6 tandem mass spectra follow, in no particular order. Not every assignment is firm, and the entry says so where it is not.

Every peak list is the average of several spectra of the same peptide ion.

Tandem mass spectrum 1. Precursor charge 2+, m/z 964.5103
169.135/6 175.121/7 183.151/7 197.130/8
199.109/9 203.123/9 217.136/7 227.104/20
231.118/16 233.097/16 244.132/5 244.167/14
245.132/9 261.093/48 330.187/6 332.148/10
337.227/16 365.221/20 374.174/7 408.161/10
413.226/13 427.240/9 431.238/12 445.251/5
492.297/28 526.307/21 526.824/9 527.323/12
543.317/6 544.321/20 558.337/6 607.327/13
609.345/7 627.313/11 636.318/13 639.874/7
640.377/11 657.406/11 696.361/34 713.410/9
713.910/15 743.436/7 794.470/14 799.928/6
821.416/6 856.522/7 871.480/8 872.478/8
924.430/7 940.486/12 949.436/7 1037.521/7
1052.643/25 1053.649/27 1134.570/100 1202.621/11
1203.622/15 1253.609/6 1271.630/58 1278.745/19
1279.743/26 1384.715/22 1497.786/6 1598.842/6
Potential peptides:
1. MVVTLIHPIAMDDGLRF: confident
Marked peaks: [(1134.570, "y10"), (1271.630, "y11"), (492.297, "y4"), (1384.715, "y12"), (526.307, "b5-H2O"), (544.321, "b5"), (231.118, "b2"), (794.470, "b7"), (636.318, "y11²⁺"), (607.327, "y5"), (413.226, "b4-H2O"), (431.238, "b4"), (657.406, "b6"), (627.313, "y11-H2O²⁺"), (203.123, "a2"), (1037.521, "y9"), (924.430, "y8"), (330.187, "b3"), (1598.842, "y14"), (799.928, "y14²⁺"), (1253.609, "y11-H2O")]

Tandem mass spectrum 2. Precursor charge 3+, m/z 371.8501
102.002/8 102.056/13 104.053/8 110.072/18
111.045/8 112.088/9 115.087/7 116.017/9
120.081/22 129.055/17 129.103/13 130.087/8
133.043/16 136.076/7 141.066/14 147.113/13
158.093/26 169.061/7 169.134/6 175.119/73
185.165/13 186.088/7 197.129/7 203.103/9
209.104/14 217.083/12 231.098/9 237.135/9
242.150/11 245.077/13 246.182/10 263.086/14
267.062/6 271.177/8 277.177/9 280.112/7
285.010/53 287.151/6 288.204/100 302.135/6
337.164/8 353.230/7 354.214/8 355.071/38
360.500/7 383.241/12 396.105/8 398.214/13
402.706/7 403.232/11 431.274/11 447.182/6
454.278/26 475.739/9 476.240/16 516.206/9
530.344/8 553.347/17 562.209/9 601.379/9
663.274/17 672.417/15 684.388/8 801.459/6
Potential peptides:
1. NADEMVAHVK: confident
Marked peaks: [(454.278, "y4"), (158.093, "a2"), (110.072, "Imm-H"), (553.347, "y5"), (147.113, "y1"), (398.214, "y7-H2O²⁺"), (102.056, "Imm-E"), (129.103, "y1-H2O"), (383.241, "y3"), (246.182, "y2"), (277.177, "y5²⁺"), (130.087, "y1-NH3"), (104.053, "Imm-M"), (684.388, "y6"), (169.061, "b2-NH3"), (186.088, "b2")]

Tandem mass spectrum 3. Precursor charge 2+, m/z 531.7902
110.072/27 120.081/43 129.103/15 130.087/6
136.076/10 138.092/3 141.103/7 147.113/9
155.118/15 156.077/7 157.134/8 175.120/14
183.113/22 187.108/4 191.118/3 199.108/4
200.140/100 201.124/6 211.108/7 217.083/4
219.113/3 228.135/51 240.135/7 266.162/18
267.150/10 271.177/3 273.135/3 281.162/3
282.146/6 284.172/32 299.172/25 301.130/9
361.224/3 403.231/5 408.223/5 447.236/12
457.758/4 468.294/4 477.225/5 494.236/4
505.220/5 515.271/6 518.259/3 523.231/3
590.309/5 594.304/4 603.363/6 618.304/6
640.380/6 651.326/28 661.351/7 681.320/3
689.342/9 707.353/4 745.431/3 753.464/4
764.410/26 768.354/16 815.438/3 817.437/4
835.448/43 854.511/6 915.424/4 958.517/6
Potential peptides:
1. NLALGFYHK: confident
Marked peaks: [(200.140, "a2"), (228.135, "b2"), (835.448, "y7"), (120.081, "Imm-F"), (284.172, "y2"), (651.326, "y5"), (110.072, "Imm-H"), (764.410, "y6"), (299.172, "b3"), (266.162, "y2-H2O"), (129.103, "y1-H2O"), (447.236, "y3"), (136.076, "Imm-Y"), (301.130, "int YH"), (147.113, "y1"), (211.108, "b2-NH3"), (282.146, "b3-NH3"), (130.087, "y1-NH3"), (505.220, "int GFYH"), (594.304, "y4"), (273.135, "int YH-CO"), (281.162, "b3-H2O"), (271.177, "a3")]

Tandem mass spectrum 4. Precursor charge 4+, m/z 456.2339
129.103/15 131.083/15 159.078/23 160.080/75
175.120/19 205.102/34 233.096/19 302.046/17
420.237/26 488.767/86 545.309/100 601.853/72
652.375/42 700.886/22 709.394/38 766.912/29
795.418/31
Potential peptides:
1. MTGDNTLIHSHGINRR: confident
Marked peaks: [(545.309, "y9²⁺"), (488.767, "y8²⁺"), (601.853, "y10²⁺"), (652.375, "y11²⁺"), (709.394, "y12²⁺"), (205.102, "a2"), (795.418, "y14²⁺"), (766.912, "y13²⁺"), (420.237, "y7²⁺"), (159.078, "int TG"), (700.886, "y12-NH3²⁺"), (175.120, "y1"), (233.096, "b2"), (131.083, "int TG-CO")]

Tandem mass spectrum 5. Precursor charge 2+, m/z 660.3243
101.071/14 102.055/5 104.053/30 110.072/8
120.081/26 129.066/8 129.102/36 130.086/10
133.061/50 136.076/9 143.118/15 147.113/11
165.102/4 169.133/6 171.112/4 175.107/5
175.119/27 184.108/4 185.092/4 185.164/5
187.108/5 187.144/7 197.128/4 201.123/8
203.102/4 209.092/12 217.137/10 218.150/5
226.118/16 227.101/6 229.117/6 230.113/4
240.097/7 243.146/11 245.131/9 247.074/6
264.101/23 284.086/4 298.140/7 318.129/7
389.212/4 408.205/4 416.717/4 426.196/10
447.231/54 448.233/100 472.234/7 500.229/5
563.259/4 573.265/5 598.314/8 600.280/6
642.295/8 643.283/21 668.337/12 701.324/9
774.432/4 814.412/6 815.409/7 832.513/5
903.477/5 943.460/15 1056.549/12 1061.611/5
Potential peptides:
1. NKPEAQFQLMN: confident
Marked peaks: [(133.061, "y1"), (104.053, "Imm-M"), (120.081, "Imm-F"), (264.101, "y2"), (226.118, "b2-NH3"), (943.460, "b8"), (101.071, "Imm-Q"), (1056.549, "b9"), (668.337, "b6"), (243.146, "b2"), (426.196, "int PEAQ"), (701.324, "int PEAQFQ"), (815.409, "b7"), (298.140, "int PEA"), (472.234, "b8²⁺"), (247.074, "y2-NH3"), (573.265, "int PEAQF"), (102.055, "Imm-E"), (408.205, "b7²⁺")]

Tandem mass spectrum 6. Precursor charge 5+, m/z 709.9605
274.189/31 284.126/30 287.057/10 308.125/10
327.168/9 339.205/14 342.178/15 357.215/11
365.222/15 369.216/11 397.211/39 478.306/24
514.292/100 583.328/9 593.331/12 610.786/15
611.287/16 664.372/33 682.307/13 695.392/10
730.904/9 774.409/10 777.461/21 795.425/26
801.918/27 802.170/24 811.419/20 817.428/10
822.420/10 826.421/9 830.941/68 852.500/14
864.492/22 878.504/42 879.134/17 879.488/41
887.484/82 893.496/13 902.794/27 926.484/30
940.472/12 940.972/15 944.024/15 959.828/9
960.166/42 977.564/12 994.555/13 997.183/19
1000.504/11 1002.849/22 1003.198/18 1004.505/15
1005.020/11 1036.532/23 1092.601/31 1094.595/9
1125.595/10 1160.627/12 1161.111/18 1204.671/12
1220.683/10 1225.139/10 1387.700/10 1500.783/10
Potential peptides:
1. NINPTQTAAWQALQ(+0.98)KHFDEMKDVTIADLFAK: tentative
2. N(+0.98)INPTQTAAWQALQKHFDEMKDVTIADLFAK: doubtful
3. NIN(+0.98)PTQTAAWQALQKHFDEMKDVTIADLFAK: doubtful
4. NINPTQTAAWQ(+0.98)ALQKHFDEMKDVTIADLFAK: doubtful
The fragments leave the site open.
Marked peaks for the leading candidate: [(960.166, "y25³⁺"), (878.504, "y8"), (664.372, "y6"), (1092.601, "y10"), (926.484, "y24³⁺"), (902.794, "y23³⁺"), (478.306, "y4"), (1036.532, "y27³⁺"), (1002.849, "y26³⁺"), (777.461, "y7"), (1003.198, "y26³⁺ iso1"), (1161.111, "y20²⁺"), (879.134, "y22³⁺"), (342.178, "b3"), (940.972, "y16²⁺ iso1"), (365.222, "y3"), (1004.505, "y17²⁺"), (593.331, "y5"), (977.564, "y9"), (940.472, "y16²⁺"), (1005.020, "y17²⁺ iso1"), (822.420, "b8-H2O"), (1225.139, "y21²⁺"), (1220.683, "y11"), (774.409, "y20³⁺"), (1125.595, "y19²⁺"), (327.168, "int PTQ")]

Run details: The biological source of the sample is Escherichia coli. For these spectra the fragmentation method was HCD.